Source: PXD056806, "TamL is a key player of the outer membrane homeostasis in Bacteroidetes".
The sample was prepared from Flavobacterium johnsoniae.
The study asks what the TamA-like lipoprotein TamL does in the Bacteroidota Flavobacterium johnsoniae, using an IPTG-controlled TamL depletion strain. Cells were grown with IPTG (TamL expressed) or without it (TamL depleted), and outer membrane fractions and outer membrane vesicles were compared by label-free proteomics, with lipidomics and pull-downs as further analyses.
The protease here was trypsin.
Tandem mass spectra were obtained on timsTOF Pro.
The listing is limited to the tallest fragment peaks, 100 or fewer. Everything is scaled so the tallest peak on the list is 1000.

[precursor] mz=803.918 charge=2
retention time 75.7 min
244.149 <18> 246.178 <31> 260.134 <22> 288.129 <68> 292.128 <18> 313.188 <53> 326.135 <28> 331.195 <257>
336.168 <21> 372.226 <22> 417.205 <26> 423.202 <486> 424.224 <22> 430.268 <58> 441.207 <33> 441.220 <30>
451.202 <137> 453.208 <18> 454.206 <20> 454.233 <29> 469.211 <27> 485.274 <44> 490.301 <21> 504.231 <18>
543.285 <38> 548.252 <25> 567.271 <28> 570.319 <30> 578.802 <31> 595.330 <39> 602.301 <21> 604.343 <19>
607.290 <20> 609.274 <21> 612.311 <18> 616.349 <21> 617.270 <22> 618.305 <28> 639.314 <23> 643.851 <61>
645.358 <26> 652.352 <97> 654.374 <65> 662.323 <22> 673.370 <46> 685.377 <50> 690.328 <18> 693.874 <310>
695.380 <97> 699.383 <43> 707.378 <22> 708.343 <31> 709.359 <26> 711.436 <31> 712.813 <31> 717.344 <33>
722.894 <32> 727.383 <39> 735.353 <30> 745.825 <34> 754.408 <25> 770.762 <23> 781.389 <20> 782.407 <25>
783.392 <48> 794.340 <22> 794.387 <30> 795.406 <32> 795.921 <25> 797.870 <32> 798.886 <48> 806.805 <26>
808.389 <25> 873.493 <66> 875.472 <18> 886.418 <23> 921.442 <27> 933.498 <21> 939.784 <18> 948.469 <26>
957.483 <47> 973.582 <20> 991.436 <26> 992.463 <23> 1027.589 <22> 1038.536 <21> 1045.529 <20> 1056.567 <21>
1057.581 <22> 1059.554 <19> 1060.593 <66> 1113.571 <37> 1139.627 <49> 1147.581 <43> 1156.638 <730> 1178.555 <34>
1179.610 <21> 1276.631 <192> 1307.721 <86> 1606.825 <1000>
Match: YGT(-18.01)FPSVSLGWVPSK [90%]
Species: Flavobacterium johnsoniae; Observed mass: 1605.821 Da; Order not fixed by the main ion series: Y1-G2, S6-V7, S8-L9, P13-K15
Ion assignments: y3-H2O = 313.188 | y3 = 331.195 | a4 = 423.202 | y4 = 430.268 | b4 = 451.202 | b5 = 548.252 | y11-NH3++ = 570.319 | y5 = 616.349 | b6-H2O = 617.270 | y12-NH3++ = 643.851 | y12++ = 652.352 | y6 = 673.370 | y13++ = 693.874 | p-NH3++ = 795.406 | y8 = 873.493 | y11-NH3 = 1139.627 | y11 = 1156.638 | b12 = 1276.631 | p = 1606.825